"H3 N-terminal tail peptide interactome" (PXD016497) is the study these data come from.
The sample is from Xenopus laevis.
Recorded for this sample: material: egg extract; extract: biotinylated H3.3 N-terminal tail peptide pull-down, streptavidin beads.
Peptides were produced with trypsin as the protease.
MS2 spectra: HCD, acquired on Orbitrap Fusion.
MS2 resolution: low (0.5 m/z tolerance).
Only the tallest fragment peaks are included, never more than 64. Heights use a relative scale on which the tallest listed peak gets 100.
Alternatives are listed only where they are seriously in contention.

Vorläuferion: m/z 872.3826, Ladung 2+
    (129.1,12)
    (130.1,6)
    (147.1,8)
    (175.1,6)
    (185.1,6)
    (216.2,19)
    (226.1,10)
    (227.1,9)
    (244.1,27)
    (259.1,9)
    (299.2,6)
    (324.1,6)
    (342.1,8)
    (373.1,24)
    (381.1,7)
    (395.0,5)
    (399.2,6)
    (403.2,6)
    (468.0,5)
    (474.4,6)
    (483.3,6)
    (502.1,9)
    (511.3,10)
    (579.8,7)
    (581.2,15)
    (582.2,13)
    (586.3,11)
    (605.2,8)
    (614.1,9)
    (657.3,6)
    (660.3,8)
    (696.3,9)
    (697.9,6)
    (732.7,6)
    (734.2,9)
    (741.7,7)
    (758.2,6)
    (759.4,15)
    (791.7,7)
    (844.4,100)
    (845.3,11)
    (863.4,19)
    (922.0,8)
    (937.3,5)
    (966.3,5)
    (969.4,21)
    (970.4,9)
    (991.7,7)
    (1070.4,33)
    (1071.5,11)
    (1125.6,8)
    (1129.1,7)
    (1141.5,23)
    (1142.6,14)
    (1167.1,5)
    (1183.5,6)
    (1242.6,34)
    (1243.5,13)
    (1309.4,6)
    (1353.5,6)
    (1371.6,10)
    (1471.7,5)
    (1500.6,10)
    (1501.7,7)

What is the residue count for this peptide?
16 residues in total.

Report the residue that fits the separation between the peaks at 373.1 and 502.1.
Between the peaks lies a gap of 129.0, matching glutamate (E), for which the residue mass is 129.0.

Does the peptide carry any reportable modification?
Negative.

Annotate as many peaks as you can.
147.1	y1
381.1	y3
581.2	y5
696.3	y6
969.4	y9
1070.4	y10
1141.5	y11
1242.6	y12
1371.6	y13
1500.6	y14
244.1	b2
373.1	b3
502.1	b4
129.1	y1-H2O
1353.5	y13-H2O
226.1	b2-H2O
657.3	b6-NH3
758.2	b7-NH3
844.4	b8-H2O
216.2	a2
863.4	p-H2O²⁺
970.4	y9+i
1071.5	y10+i
1142.6	y11+i
1243.5	y12+i
1501.7	y14+i

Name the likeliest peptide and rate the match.
- NEEETATSSVDAESFK (0.99)

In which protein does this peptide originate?
Arginine/serine-rich coiled-coil protein 2 (XELAEV_18010622mg, A0A974I1Y8), residues 351 to 366 (not unique: other genes encoding it, 1).

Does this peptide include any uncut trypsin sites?
No, none.

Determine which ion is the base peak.
For m/z 844.4, the assignment is b8-H2O: the first 8 residues (NEEETATS), charge 1+ after loss of water.

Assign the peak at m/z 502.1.
That peak, m/z 502.1, is b4: the first 4 residues (NEEE), charge 1+.